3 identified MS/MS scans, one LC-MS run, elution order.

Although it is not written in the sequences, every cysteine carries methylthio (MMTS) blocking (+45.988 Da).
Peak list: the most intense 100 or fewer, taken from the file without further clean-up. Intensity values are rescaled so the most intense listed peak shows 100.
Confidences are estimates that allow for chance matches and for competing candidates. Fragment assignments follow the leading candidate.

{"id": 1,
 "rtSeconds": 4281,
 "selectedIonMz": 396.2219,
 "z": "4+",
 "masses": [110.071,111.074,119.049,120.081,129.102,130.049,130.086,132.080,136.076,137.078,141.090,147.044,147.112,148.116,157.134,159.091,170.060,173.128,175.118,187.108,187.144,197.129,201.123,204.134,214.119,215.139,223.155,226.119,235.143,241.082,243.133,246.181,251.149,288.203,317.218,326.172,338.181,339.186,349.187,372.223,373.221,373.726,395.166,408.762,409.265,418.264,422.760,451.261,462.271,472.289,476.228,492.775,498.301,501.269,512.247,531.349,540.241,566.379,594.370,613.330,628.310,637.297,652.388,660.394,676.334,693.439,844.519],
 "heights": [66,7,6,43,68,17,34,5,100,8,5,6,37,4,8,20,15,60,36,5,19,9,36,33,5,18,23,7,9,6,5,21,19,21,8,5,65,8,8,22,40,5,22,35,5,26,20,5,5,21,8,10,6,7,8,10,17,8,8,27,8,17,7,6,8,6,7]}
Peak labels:
175.118  y1
338.181  y2
540.241  y4
637.297  y5
251.149  b2
373.221  b7++
844.519  b8
422.760  b8++
472.289  b9++
613.330  b12-NH3++
223.155  a2
110.071  immonium H
136.076  immonium Y
111.074  immonium H iso1
137.078  immonium Y iso1
339.186  y2 iso1
373.726  b7++ iso1
Best candidate: HIALRPGVVPSDYR as its M+2 isotope (90%)
Elemental formula: C71H114N22O19
Bond coverage: 7 of 13
Protein: SED5-binding protein 2 (SFB2, P53953)

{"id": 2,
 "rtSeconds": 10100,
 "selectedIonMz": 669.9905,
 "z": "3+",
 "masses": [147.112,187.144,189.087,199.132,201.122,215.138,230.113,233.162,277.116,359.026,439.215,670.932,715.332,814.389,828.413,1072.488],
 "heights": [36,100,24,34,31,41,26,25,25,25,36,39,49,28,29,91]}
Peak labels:
147.112  y1
439.215  y3
715.332  y5
828.413  y6
1072.488  y8
189.087  b2
187.144  internal-TL-CO
215.138  internal-TL
277.116  internal-FE
Best candidate: TSSNFATLIDEIFEYEK as its M+1 isotope (85%)
Elemental formula: C91H135N19O32
Bond coverage: 6 of 16
Protein: Serine/threonine-protein kinase GIN4 (GIN4, Q12263)

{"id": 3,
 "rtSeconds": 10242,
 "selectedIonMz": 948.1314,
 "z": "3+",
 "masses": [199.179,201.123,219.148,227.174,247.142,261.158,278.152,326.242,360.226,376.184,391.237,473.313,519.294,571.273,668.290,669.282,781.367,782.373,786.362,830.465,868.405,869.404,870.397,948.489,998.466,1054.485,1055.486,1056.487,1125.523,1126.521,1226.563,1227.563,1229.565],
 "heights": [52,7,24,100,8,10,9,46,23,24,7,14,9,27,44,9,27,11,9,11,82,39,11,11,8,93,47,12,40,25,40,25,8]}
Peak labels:
278.152  y2
391.237  y3
519.294  y4
668.290  y5
781.367  y6
868.405  y7
1054.485  y8
1125.523  y9
1226.563  y10
227.174  b2
326.242  b3
473.313  b4
830.465  b7
199.179  a2
201.123  internal-SI
219.148  internal-VF-CO
247.142  internal-VF
261.158  internal-FL
360.226  internal-LVF
376.184  internal-FLD
571.273  internal-PTSGLD
782.373  y6 iso1
869.404  y7 iso1
1055.486  y8 iso1
1056.487  y8 iso2
1126.521  y9 iso1
1227.563  y10 iso1
Best candidate: LLVFLDEPTSGLDSQTAWSICQLMK as its M+1 isotope (90%); alternatively LLVFLDEPTSGLDSQ[+0.9840]TAWSICQLMK (5%)
Either deamidation, or the instrument picked a heavier isotope.
Elemental formula: C126H201N29O39S3
Bond coverage: 13 of 24
Protein: Pleiotropic ABC efflux transporter of multiple drugs (PDR5, P33302)

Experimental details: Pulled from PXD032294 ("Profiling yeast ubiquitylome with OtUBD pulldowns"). The sample originates from Saccharomyces cerevisiae. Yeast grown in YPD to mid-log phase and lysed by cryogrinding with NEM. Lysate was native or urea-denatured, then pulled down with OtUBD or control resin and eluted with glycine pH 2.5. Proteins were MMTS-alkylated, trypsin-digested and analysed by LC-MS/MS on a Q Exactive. Recorded for this sample: material: whole cell lysate, affinity pulldown eluate; medium: YPD; time: mid-exponential phase. Peptides were generated by digestion with trypsin. The experiment used Q Exactive as its mass spectrometer.